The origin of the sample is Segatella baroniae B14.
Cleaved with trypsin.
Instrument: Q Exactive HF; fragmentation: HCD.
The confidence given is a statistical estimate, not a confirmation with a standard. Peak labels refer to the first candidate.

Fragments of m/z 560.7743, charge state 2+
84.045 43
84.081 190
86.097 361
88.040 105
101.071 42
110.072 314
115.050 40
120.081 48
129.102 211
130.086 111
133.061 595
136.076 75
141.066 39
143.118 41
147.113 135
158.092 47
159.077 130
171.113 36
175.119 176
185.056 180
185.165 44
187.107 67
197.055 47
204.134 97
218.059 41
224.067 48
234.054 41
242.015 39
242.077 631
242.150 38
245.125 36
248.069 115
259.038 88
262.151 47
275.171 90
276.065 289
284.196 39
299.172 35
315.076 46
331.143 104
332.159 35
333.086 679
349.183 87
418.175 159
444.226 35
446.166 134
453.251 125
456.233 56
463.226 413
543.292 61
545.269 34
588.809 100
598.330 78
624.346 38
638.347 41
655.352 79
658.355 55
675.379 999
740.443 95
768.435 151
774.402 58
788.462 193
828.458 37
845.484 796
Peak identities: imm(L/I) (86.10), a(1) (88.04), int. GL-CO (143.12), y(1)-NH3 (158.09), int. GL (171.11), y(1) (175.12), int. C[+57.0215]G (218.06), y(2)-NH3 (245.13), a(2) (248.07), y(2) (262.15), b(2) (276.07), int. GLL (284.20), b(3)-H2O (315.08), int. C[+57.0215]GL (331.14), y(3)-NH3 (332.16), b(3) (333.09), y(3) (349.18), a(4) (418.18), int. C[+57.0215]GLL (444.23), b(4) (446.17), y(4) (463.23), y(5)-NH3 (545.27), y(6)-NH3 (658.36), y(6) (675.38), y(7) (788.46), y(8)-NH3 (828.46), y(8) (845.48)
Suggested sequence: DC[+57.0215]GLLVNSSR
Assignment confidence: 0.99
Could also be: -
PTMs: carbamidomethylation on C2
Calculated mass: 1119.5343 Da
From protein: Orotidine 5'-phosphate decarboxylase (pyrF, D8DWV0)
Position in protein: 231-240
Protein's organism: Segatella baroniae
Observed mass: 1119.534 Da